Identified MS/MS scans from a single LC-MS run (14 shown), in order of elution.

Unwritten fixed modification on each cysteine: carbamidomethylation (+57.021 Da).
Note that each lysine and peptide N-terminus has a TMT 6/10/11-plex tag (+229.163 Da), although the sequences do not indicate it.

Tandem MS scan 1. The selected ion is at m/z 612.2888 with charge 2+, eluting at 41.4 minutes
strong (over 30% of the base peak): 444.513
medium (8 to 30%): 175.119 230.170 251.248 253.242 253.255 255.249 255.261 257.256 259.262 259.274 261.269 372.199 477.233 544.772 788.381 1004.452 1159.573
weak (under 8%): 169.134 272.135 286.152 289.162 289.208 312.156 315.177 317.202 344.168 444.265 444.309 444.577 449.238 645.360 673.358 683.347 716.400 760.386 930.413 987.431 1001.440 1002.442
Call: SCPVDM[+15.9949]NR
Estimated probability: 90%
Annotated peaks:
175.12,y1+
230.17,intact tag
272.14,y2-NH3+
289.16,y2+
289.21,a1+
317.20,b1+
372.20,y3-CH4SO+
449.24,a2+
477.23,b2+
645.36,a4+
673.36,b4+
683.35,y6-CH4SO+
760.39,a5+
788.38,b5+

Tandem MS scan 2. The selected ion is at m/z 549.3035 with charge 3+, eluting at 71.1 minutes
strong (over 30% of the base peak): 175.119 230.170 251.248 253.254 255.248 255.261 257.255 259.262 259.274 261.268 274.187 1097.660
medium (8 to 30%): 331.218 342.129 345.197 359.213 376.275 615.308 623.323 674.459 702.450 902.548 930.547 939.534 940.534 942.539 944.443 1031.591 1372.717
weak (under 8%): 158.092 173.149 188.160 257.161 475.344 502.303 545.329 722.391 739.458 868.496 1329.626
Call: DKPMTPEDVR
Estimated probability: 99%
Annotated peaks:
158.09,y1-NH3+
175.12,y1+
230.17,intact tag
257.16,y2-NH3+
274.19,y2+
342.13,internal PED
345.20,b1+
615.31,y5+
674.46,a2+
702.45,b2+
902.55,a4+
930.55,b4+
944.44,y8+
1031.59,b5+
1372.72,b8+

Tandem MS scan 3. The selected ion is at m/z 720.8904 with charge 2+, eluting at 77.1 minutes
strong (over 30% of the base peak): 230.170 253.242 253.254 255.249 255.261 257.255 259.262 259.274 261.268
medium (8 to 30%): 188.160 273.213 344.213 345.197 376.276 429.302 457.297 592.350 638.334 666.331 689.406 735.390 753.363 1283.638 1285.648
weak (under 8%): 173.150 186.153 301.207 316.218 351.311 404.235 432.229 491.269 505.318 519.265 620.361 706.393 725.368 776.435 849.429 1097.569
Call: NLYDNSEK
Estimated probability: 90%
Annotated peaks:
230.17,intact tag
316.22,a1+
344.21,b1+
376.28,y1+
429.30,a2+
457.30,b2+
505.32,y2+
592.35,y3+
620.36,b3+
706.39,y4+
735.39,b4+
849.43,b5+
1097.57,y7+
Probable second peptide in the scan: DSSFSPSEK, 2+, precursor 721.38. Ions: b2+ 432.23, b3+ 519.27, b4+ 666.33, y4+ 689.41, b5+ 753.36, y5+ 776.44

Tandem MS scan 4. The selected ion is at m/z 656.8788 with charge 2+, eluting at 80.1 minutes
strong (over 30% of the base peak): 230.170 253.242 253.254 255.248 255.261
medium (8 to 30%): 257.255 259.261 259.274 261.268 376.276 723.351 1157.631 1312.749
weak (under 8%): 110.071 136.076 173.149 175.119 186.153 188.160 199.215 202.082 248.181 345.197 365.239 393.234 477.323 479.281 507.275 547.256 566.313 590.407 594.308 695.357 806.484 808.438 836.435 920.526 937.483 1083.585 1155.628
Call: YNSELTK
Estimated probability: 90%
Annotated peaks:
136.08,Imm-Y
230.17,intact tag
365.24,a1+
376.28,y1+
393.23,b1+
477.32,y2+
479.28,a2+
507.28,b2+
566.31,a3+
590.41,y3+
594.31,b3+
695.36,a4+
723.35,b4+
806.48,y5+
808.44,a5+
836.44,b5+
920.53,y6+
937.48,b6+
1312.75,precursor+

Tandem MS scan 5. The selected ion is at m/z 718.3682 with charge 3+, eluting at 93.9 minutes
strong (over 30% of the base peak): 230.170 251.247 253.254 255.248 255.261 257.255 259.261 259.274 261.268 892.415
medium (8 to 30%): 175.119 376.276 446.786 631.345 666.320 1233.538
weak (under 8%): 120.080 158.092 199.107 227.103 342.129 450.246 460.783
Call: KFGEPEDPESEQFR
Estimated probability: 90%
Annotated peaks:
120.08,Imm-F
158.09,y1-NH3+
175.12,y1+
230.17,intact tag
342.13,internal PED
450.25,y3+
460.78,b4++
631.35,b7++
666.32,y5+
892.42,y7+
1233.54,y10+

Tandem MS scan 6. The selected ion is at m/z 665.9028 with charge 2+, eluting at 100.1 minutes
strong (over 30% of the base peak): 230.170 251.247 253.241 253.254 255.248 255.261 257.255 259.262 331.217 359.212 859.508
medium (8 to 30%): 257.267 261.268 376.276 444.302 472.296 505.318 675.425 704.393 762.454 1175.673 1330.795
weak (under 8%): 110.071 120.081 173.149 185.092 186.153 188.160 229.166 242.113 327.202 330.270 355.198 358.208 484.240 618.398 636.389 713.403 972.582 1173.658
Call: EIPSGLEK
Estimated probability: 99%
Annotated peaks:
230.17,intact tag
242.11,internal PSG
331.22,a1+
355.20,internal IPSG
359.21,b1+
376.28,y1+
444.30,a2+
472.30,b2+
484.24,internal PSGLE
505.32,y2+
618.40,y3+
675.43,y4+
713.40,b5+
762.45,y5+
859.51,y6+
972.58,y7+
1330.80,precursor+

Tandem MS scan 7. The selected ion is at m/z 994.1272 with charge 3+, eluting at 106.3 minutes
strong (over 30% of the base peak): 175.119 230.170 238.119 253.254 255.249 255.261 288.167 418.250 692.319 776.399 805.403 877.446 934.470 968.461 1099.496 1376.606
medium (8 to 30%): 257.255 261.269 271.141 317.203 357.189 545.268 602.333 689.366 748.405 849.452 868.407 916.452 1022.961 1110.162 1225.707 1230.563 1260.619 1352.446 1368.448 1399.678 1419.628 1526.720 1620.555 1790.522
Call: STPSSSTGPTGAATGDNYMYIETSSP[+15.9949]R
Estimated probability: 99%
Annotated peaks:
175.12,y1+
230.17,intact tag
271.14,y2-NH3+
288.17,y2+
317.20,b1+
357.19,y3-H2O+
418.25,b2+
545.27,y5-H2O+
602.33,b4+
689.37,b5+
692.32,y6+
748.41,a6+
776.40,b6+
805.40,y7+
849.45,a7+
877.45,b7+
916.45,b8-H2O+
934.47,b8+
968.46,y8+
1099.50,y9+
1260.62,b12+
1376.61,y11+

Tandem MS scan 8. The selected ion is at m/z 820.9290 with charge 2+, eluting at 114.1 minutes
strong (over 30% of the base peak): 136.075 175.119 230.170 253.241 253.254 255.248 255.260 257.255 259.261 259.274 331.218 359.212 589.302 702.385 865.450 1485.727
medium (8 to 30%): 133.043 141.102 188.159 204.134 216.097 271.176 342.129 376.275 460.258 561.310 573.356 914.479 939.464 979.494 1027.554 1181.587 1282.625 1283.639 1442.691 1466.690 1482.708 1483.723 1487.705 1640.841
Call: ETEIYNTCLLR
Estimated probability: 99%
Annotated peaks:
133.04,Imm-C(cam)
136.08,Imm-Y
175.12,y1+
230.17,intact tag
271.18,y2-NH3+
331.22,a1+
359.21,b1+
460.26,b2+
561.31,y4+
589.30,b3+
702.39,b4+
865.45,b5+
939.46,y7+
979.49,b6+
1181.59,y9+
1282.63,y10+
1283.64,y10+ isotope
1640.84,precursor+

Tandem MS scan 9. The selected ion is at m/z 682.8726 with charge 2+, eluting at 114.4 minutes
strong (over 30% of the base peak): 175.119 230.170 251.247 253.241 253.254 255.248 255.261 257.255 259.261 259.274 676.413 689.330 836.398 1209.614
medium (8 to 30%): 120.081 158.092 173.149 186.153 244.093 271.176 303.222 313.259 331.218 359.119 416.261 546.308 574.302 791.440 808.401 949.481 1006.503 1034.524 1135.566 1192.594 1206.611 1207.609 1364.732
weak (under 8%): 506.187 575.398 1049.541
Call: TNEDFIGALR
Estimated probability: 99%
Annotated peaks:
120.08,Imm-F
158.09,y1-NH3+
175.12,y1+
230.17,intact tag
271.18,y2-NH3+
303.22,a1+
331.22,b1+
359.12,internal NED
416.26,y4+
506.19,internal NEDF
546.31,a3+
574.30,b3+
676.41,y6+
689.33,b4+
791.44,y7+
808.40,a5+
836.40,b5+
949.48,b6+
1006.50,b7+
1034.52,y9+
1364.73,precursor+

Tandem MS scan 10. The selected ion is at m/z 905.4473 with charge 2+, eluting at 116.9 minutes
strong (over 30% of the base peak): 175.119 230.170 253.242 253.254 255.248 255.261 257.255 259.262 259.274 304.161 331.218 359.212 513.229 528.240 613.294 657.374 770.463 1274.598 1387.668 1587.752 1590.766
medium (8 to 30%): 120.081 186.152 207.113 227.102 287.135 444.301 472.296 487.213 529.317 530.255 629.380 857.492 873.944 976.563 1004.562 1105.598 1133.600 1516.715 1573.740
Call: EIGQLSFEM[+15.9949]PEER
Estimated probability: 99%
Annotated peaks:
120.08,Imm-F
175.12,y1+
230.17,intact tag
287.14,y2-NH3+
304.16,y2+
331.22,a1+
359.21,b1+
444.30,a2+
472.30,b2+
513.23,y4-NH3+
529.32,b3+
530.26,y4+
613.29,y5-CH4SO+
629.38,a4+
657.37,b4+
770.46,b5+
857.49,b6+
976.56,a7+
1004.56,b7+
1133.60,b8+
1274.60,y11-CH4SO+

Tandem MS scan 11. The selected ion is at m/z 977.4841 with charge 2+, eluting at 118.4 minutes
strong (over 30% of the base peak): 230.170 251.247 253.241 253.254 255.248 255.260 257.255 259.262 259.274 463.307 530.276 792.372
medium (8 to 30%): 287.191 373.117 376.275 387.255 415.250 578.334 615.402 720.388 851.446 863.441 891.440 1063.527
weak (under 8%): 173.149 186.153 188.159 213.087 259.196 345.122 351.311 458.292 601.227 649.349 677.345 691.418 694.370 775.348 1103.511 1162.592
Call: GQDFDVPDCIDSK
Estimated probability: 99%
Annotated peaks:
230.17,intact tag
259.20,a1+
287.19,b1+
373.12,internal PDC
376.28,y1+
387.26,a2+
415.25,b2+
463.31,y2+
530.28,b3+
578.33,y3+
601.23,internal PDCID
649.35,a4+
677.35,b4+
691.42,y4+
775.35,b5-NH3+
792.37,b5+
851.45,y5+
863.44,a6+
891.44,b6+
1063.53,y7+
1103.51,b8+
1162.59,y8+

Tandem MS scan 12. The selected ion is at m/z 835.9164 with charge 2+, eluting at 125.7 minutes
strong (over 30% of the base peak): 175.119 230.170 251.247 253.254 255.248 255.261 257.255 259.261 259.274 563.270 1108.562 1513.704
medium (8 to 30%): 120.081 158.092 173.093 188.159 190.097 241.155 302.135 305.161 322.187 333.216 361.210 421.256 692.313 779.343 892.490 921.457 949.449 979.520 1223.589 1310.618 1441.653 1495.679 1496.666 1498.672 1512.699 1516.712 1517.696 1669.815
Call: MSDESGITAEVFR
Estimated probability: 99%
Annotated peaks:
120.08,Imm-F
158.09,y1-NH3+
175.12,y1+
230.17,intact tag
302.14,internal TAE
305.16,y2-NH3+
322.19,y2+
333.22,a1+
361.21,b1+
421.26,y3+
563.27,b3+
692.31,b4+
779.34,b5+
892.49,y8+
921.46,a7+
949.45,b7+
979.52,y9+
1108.56,y10+
1223.59,y11+
1310.62,y12+

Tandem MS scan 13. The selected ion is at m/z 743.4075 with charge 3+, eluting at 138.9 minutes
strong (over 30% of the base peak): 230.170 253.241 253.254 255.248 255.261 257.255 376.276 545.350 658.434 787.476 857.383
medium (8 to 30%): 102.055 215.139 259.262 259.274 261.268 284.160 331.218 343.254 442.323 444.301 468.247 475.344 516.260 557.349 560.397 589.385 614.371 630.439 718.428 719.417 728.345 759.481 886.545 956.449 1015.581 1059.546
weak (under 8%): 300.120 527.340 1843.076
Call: GDNPDEVIIEANTAALK
Estimated probability: 90%
Annotated peaks:
102.06,Imm-E
230.17,intact tag
376.28,y1+
516.26,b3+
560.40,y3+
728.35,b5+
857.38,b6+
956.45,b7+

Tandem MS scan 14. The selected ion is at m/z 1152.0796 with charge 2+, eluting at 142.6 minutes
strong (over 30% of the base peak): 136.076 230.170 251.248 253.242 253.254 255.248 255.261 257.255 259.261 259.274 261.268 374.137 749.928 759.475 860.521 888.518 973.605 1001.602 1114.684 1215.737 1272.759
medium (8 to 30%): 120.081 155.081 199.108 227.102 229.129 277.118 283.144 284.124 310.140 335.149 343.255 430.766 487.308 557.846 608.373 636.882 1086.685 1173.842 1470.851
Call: KGDEIITGPEM[+15.9949]YFEAE
Estimated probability: 90%
Annotated peaks:
120.08,Imm-F
136.08,Imm-Y
230.17,intact tag
284.12,internal GPE
374.14,internal PEM[+15.9949]
636.88,b8++
749.93,b10++
759.48,b3+
860.52,a4+
888.52,b4+
973.61,a5+
1001.60,b5+
1086.69,a6+
1114.68,b6+
1215.74,b7+
1272.76,b8+

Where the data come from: The sample analysed here came from Mytilus galloprovincialis. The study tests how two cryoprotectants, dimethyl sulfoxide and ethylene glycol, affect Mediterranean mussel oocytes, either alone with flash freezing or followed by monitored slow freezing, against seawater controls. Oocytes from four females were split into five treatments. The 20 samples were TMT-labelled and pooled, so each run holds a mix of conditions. Protein extraction, acetone precipitation, TCEP reduction, iodoacetamide alkylation, trypsin digestion, TMT10plex labelling, multiplexing and pre-fractionation into 8 fractions; LC-ESI-MS/MS on an LTQ Orbitrap Elite. Recorded for this sample: material: oocytes; multiplexed conditions: seawater control, DMSO 1.5 M, ethylene glycol 1.5 M, each cryoprotectant with flash freezing or monitored slow freezing; fraction: 3. The enzyme used for digestion was trypsin. Recorded on LTQ Orbitrap Elite.